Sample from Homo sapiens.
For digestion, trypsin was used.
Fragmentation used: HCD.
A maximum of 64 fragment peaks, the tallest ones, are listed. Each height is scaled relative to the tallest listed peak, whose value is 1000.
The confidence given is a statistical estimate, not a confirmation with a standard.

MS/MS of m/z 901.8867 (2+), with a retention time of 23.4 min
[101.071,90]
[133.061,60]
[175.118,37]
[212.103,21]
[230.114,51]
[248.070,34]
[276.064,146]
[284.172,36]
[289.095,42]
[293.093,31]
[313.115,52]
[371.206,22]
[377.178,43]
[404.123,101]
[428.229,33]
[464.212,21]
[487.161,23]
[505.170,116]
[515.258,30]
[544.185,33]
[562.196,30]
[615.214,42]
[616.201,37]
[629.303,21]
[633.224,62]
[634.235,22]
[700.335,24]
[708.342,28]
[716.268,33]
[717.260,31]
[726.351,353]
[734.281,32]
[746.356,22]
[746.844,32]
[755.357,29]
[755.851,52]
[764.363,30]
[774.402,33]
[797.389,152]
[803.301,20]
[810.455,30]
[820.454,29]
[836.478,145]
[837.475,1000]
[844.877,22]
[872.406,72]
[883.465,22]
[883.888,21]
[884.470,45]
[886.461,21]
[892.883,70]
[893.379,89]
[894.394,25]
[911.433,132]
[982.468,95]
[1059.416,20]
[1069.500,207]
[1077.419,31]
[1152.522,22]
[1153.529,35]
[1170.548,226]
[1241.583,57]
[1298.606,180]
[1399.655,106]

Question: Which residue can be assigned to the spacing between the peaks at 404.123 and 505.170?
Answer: The gap equals 101.047 and corresponds to threonine (T), which has a residue mass of 101.048.

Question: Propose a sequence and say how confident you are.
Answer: DC[Carbamidomethyl]QTGATSANAPNSGSHK
Match confidence: almost certain, 99%

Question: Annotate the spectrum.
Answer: 726.351 is y7, 1170.548 is y12, 1069.500 is y11, 1298.606 is y14, 797.389 is y8, 276.064 is b2, 911.433 is y9, 505.170 is b4, 1399.655 is y15, 404.123 is b3, 982.468 is y10, 101.071 is Q immonium, 893.379 is precursor-NH3(2+), 892.883 is precursor-H2O(2+), 633.224 is b6, 1241.583 is y13, 755.851 is y16-NH3(2+), 230.114 is internal QT, 289.095 is internal C[Carbamidomethyl]Q, 615.214 is b6-H2O, 616.201 is b6-NH3, 284.172 is y2, 1153.529 is y12-NH3, 248.070 is a2, 428.229 is y4, 716.268 is b7-H2O, 544.185 is b5-H2O, 734.281 is b7, 1077.419 is b11, 764.363 is y16(2+), 515.258 is y5, 562.196 is b5, 755.357 is y16-H2O(2+), 708.342 is y7-H2O, 894.394 is y9-NH3, 700.335 is y15(2+), 487.161 is b4-H2O, 371.206 is y3, 212.103 is internal PN, 629.303 is y6, 803.301 is b8-H2O, 1059.416 is b11-H2O